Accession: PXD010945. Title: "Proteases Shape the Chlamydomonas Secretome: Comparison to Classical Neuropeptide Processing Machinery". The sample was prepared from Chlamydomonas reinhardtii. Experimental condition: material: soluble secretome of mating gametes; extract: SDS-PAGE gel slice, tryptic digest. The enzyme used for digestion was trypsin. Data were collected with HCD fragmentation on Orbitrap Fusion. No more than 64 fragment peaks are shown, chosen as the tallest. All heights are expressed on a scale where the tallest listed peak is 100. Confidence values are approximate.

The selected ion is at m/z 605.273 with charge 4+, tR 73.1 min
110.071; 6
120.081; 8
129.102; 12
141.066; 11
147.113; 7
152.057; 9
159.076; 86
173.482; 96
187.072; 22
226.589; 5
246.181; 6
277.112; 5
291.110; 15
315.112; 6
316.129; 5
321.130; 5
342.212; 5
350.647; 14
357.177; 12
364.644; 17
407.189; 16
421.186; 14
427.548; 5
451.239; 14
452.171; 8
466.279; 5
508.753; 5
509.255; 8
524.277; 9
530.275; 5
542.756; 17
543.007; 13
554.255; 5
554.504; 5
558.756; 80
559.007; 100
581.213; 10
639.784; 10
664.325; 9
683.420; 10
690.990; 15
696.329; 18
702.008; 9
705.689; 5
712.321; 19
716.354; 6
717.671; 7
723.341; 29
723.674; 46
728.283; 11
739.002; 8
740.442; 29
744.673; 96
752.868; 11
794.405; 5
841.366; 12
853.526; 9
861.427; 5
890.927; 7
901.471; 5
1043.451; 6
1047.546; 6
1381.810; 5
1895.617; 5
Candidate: DAPGC[Carbamidomethyl]HEFLLM[Oxidation]DDGKWM[Oxidation]HVK
P(correct): 0.99
Runners-up: nothing close
PTMs: carbamidomethylation on C5, oxidation on M11 and oxidation on M17
Monoisotopic mass: 2417.0603 Da
Backbone bonds with an ion: 12 of 19
Fragment matches: imm H = 110.071; imm F = 120.081; y1-H2O = 129.102; y1 = 147.113; a2 = 159.076; b2 = 187.072; y2 = 246.181; internal PGC[Carbamidomethyl] = 315.112; y7++ = 451.239; internal PGC[Carbamidomethyl]H = 452.171; y4-CH4SO = 466.279; y8++ = 508.753; y4 = 530.275; y18++++ = 558.756; y18++++ isotope = 559.007; internal PGC[Carbamidomethyl]HE = 581.213; y10++ = 639.784; y11-CH4SO++ = 664.325; y11++ = 696.329; y17+++ = 712.321; y5 = 716.354; internal PGC[Carbamidomethyl]HEF = 728.283; y18+++ = 744.673; y12++ = 752.868; y14++ = 890.927; y7 = 901.471